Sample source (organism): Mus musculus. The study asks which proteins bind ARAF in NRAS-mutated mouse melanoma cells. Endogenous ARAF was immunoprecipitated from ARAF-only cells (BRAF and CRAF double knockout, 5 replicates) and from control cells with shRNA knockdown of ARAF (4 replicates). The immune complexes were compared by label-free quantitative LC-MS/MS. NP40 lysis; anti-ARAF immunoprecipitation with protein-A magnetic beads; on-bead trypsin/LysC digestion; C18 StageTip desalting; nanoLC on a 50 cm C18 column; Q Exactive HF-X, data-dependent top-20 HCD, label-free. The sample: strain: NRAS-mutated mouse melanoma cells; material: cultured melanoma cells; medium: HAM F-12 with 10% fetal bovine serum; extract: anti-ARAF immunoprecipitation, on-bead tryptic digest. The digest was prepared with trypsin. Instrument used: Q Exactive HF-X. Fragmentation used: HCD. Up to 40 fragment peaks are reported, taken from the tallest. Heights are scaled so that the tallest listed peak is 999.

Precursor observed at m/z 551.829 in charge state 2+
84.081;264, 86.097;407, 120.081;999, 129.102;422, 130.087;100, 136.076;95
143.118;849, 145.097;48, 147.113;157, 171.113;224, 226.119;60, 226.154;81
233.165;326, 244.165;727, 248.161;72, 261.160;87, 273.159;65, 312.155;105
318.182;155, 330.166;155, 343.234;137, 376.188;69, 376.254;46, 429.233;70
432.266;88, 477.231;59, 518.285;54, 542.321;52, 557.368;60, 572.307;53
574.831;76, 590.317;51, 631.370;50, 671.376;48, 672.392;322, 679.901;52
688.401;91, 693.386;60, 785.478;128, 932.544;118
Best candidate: GIFLDTIVPK, 99%
Mods: none
Molecular formula: C53H87N11O14
Calculated mass: 1101.6434 Da
Share of listed intensity explained: 85%
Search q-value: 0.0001
Source protein: Bone morphogenetic protein 1 (Bmp1, P98063)
Protein's organism: Mus musculus
Residues the ladder does not order: G1-I2, T6-I7
What each peak is:
mz,ion
147.113,y1
244.165,y2
343.234,y3
557.368,y5
672.392,y6
785.478,y7
932.544,y8
171.113,b2
318.182,b3
129.102,y1-H2O
130.087,y1-NH3
226.154,y2-H2O
143.118,a2
233.165,int. IF-CO
261.160,int. IF
312.155,int. LDT-H2O
330.166,int. LDT
376.188,int. FLD
429.233,int. DTIV
477.231,int. FLDT
84.081,imm K-NH3
86.097,imm L/I
120.081,imm F